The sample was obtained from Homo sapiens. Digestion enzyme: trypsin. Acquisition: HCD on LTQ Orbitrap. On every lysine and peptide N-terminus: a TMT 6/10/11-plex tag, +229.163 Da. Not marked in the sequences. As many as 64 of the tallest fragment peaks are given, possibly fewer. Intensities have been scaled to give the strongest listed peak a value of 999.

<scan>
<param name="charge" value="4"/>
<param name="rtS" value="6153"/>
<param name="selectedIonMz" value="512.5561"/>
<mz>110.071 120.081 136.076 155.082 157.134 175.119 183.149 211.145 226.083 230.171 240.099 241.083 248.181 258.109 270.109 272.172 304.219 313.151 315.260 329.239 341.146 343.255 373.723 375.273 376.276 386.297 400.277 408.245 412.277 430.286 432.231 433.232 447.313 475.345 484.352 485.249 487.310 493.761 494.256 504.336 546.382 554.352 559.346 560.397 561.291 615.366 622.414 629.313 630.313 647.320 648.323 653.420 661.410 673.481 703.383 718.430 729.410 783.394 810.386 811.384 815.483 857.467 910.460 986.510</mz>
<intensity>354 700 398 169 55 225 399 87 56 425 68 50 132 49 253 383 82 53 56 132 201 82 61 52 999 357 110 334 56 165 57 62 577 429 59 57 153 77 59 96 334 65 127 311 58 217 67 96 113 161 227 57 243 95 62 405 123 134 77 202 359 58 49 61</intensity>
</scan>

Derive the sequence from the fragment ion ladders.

The precursor has m/z 512.5561 and charge 4+, which gives a neutral mass of 2046.195 Da.

y series (read from the C-terminus; start 19.018, water plus a proton):
y1 376.276: +357.258 = K(+229.16)
y2 447.313: +71.037 = A
y3 560.397: +113.084 = L/I
y4 673.481: +113.084 = L/I
From the end of the y ladder to the whole peptide (MH+): 1373.72 = an unread stretch

b series, reading in from the N-terminus, initial value a proton (1.007):
b1 329.239: +328.232 = V with the terminal +229.16
b2 430.286: +101.047 = T
b3 487.310: +57.024 = G
b4 615.366: +128.056 = Q
b5 729.410: +114.044 = N
b6 857.467: +128.057 = Q
b7 986.510: +129.043 = E

Between the cleavages of b 986.510 and y 673.481, by the precursor mass: 388.22 = an unread stretch

Partial sequence: VTGQNQE<gap 388.22>LLAK. Read L as L or I.

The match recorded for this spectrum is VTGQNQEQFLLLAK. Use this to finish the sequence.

QFL weighs 388.211, for the gap of 388.22.
The whole peptide comes to 2046.188 Da, against 2046.195 measured.

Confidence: near certain, 99%
Peak annotations: 376.276 -> y1 | 120.081 -> F immonium | 447.313 -> y2 | 230.171 -> cleaved tag | 560.397 -> y3 | 615.366 -> b4 | 430.286 -> b2 | 487.310 -> b3 | 329.239 -> b1 | 729.410 -> b5 | 673.481 -> y4 | 986.510 -> b7 | 857.467 -> b6 | 412.277 -> b2-18